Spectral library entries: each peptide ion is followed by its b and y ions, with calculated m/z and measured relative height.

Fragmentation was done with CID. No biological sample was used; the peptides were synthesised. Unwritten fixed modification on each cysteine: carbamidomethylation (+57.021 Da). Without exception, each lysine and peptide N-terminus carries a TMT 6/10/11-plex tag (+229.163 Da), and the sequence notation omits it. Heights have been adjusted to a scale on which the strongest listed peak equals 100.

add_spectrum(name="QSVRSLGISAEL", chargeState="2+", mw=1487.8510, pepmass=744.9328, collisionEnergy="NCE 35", peaks=[(1228.721, 3, "b(10)"), (1157.684, 3, "b(9)"), (1131.637, 8, "y(11)"), (1070.652, 8, "b(8)"), (1044.605, 3, "y(10)"), (957.568, 3, "b(7)"), (945.536, 3, "y(9)"), (900.546, 3, "b(6)"), (787.462, 2, "b(5)"), (700.430, 4, "b(4)"), (679.385, 100, "b(11)^2+"), (614.864, 20, "b(10)^2+"), (579.346, 19, "b(9)^2+"), (544.329, 4, "b(3)"), (535.830, 10, "b(8)^2+"), (522.806, 1, "y(10)^2+"), (479.288, 5, "b(7)^2+"), (445.261, 2, "b(2)"), (358.229, 4, "b(1)")])

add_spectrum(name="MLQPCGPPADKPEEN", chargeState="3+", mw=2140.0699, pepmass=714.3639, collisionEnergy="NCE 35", peaks=[(1225.626, 2, "y(9)"), (1181.601, 1, "b(9)"), (1128.573, 3, "y(8)"), (1005.015, 3, "b(14)^2+"), (960.484, 5, "y(6)"), (940.494, 5, "b(13)^2+"), (916.458, 16, "b(6)"), (859.437, 8, "b(5)"), (845.457, 4, "y(5)"), (834.398, 1, "y(13)^2+"), (827.446, 100, "b(11)^2+"), (770.369, 24, "y(12)^2+"), (699.406, 3, "b(4)"), (641.827, 16, "y(10)^2+"), (613.317, 18, "y(9)^2+"), (602.353, 20, "b(3)"), (488.199, 28, "y(4)"), (474.295, 1, "b(2)"), (423.232, 1, "y(5)^2+")])

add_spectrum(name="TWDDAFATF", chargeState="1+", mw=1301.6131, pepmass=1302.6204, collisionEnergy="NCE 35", peaks=[(1137.541, 100, "b(8)"), (1036.494, 76, "b(7)"), (972.410, 3, "y(8)"), (965.457, 63, "b(6)"), (818.388, 29, "b(5)"), (747.351, 69, "b(4)"), (632.324, 30, "b(3)"), (517.297, 6, "b(2)")])

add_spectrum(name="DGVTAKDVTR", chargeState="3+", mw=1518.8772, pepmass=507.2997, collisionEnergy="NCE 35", peaks=[(673.372, 38, "b(5)"), (622.866, 15, "b(8)^2+"), (602.335, 2, "b(4)"), (588.351, 27, "y(9)^2+"), (573.332, 100, "b(7)^2+"), (559.840, 1, "y(8)^2+"), (515.818, 6, "b(6)^2+"), (501.287, 31, "b(3)"), (490.262, 9, "y(4)"), (459.782, 2, "y(6)^2+"), (424.264, 2, "y(5)^2+"), (402.219, 2, "b(2)"), (375.235, 42, "y(3)"), (345.197, 9, "b(1)"), (276.167, 1, "y(2)"), (175.119, 10, "y(1)")])

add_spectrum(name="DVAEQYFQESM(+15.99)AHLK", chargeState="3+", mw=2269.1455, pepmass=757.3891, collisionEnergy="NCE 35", peaks=[(1339.637, 25, "b(9)"), (1210.594, 25, "b(8)"), (1082.536, 38, "b(7)"), (1060.566, 12, "y(7)"), (963.485, 25, "y(14)^2+"), (947.946, 62, "b(14)^2+"), (935.467, 75, "b(6)"), (931.523, 25, "y(6)"), (913.951, 12, "y(13)^2+"), (891.404, 62, "b(13)^2+"), (878.432, 12, "y(12)^2+"), (772.404, 50, "b(5)"), (697.456, 38, "y(4)"), (668.350, 12, "y(9)^2+"), (644.345, 38, "b(4)"), (626.419, 75, "y(3)"), (530.787, 12, "y(7)^2+"), (515.303, 12, "b(3)"), (489.360, 88, "y(2)"), (466.265, 25, "y(6)^2+"), (376.276, 100, "y(1)"), (345.197, 25, "b(1)"), (313.713, 12, "y(3)^2+")])

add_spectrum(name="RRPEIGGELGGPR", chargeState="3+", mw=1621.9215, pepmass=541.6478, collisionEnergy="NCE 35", peaks=[(1081.564, 20, "y(11)"), (984.511, 2, "y(10)"), (855.468, 40, "y(9)"), (742.384, 38, "y(8)"), (724.912, 64, "b(12)^2+"), (685.363, 22, "y(7)"), (676.386, 91, "b(11)^2+"), (647.875, 58, "b(10)^2+"), (639.425, 27, "b(3)"), (628.341, 9, "y(6)"), (619.364, 44, "b(9)^2+"), (562.822, 100, "b(8)^2+"), (499.299, 80, "y(5)"), (498.301, 36, "b(7)^2+"), (492.759, 4, "y(10)^2+"), (469.790, 11, "b(6)^2+"), (441.280, 9, "b(5)^2+"), (428.238, 4, "y(9)^2+"), (386.215, 27, "y(4)"), (384.738, 80, "b(4)^2+"), (371.696, 11, "y(8)^2+"), (343.185, 13, "y(7)^2+"), (329.193, 11, "y(3)"), (320.216, 11, "b(3)^2+"), (272.172, 31, "y(2)"), (175.119, 13, "y(1)")])